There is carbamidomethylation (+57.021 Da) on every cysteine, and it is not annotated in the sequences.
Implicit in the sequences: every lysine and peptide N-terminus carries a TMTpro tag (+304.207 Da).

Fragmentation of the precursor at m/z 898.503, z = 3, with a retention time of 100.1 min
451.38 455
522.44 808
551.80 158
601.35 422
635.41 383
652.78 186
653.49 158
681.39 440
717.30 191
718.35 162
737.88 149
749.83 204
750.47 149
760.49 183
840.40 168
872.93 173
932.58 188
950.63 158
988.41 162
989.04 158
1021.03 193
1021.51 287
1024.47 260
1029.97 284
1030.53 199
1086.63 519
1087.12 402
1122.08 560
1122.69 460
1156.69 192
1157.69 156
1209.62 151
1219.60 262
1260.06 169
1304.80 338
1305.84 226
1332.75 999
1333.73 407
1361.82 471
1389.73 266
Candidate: LDAGVESGSVIGPAWDSLLAK (0.90)
Elemental formula: C109[13C]14H199N25[15N]4O37
Share of listed intensity explained: 66%
Cleavages seen: 8 of 20
Neutral mass: 2692.487 Da
Order taken from the database: L1-V5, E6-V10, P13-W15, D16-L18
Ion assignments: 451.38 (y1), 522.44 (y2), 635.41 (y3), 950.63 (y6), 1304.80 (y9), 1361.82 (y10), 681.39 (y10 2+), 737.88 (y11 2+), 760.49 (b5), 1219.60 (b10), 1332.75 (b11), 1389.73 (b12), 872.93 (b15 2+), 1029.97 (b18 2+), 1086.63 (b19 2+), 1122.08 (b20 2+), 932.58 (y6-H2O), 601.35 (b10-H2O 2+), 1021.03 (b18-H2O 2+), 1305.84 (y9 M+1), 1333.73 (b11 M+1)

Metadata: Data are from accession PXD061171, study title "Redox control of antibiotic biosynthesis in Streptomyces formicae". Sample species: Streptomyces formicae. Experimental condition: material: whole-cell biomass; medium: SFM agar; time: 5 days growth. The digestion used trypsin. For these measurements the instrument was Orbitrap Eclipse and fragmentation was done by CID. Low-resolution MS/MS; allow 0.5 m/z on fragment masses.